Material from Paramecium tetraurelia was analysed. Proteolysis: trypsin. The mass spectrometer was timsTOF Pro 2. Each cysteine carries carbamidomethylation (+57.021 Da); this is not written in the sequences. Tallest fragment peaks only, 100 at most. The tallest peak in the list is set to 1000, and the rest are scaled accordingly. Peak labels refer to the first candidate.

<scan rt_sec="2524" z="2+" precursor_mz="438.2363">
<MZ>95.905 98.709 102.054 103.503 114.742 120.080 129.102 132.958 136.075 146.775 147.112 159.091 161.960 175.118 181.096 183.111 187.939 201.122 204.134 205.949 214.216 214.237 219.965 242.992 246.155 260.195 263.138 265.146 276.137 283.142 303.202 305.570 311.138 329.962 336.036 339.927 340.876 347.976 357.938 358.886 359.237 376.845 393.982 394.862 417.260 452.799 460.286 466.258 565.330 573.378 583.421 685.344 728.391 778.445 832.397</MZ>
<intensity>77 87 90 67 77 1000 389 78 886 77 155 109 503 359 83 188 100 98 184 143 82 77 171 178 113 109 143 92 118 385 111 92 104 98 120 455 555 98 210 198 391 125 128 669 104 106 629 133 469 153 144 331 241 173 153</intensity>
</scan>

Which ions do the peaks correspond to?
{"147.112": "y_1 +K", "204.134": "y_2 +G", "303.202": "y_3 +V", "466.258": "y_4 +Y", "565.330": "y_5 +V", "728.391": "y_6 +Y", "311.138": "b_2 +FY", "129.102": "y_1-H2O", "283.142": "a_2", "120.080": "imm. F", "136.075": "imm. Y"}

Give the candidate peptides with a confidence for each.
FYVYVGK, very high

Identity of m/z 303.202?
You are looking at y_3 at m/z 303.202, which corresponds to the last 3 residues (VGK), charge 1+.

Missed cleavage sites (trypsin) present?
None.

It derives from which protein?
Uncharacterized protein (GSPATT00035785001, A0C788), residues 291 to 297 (other genes whose proteins hold it: 1).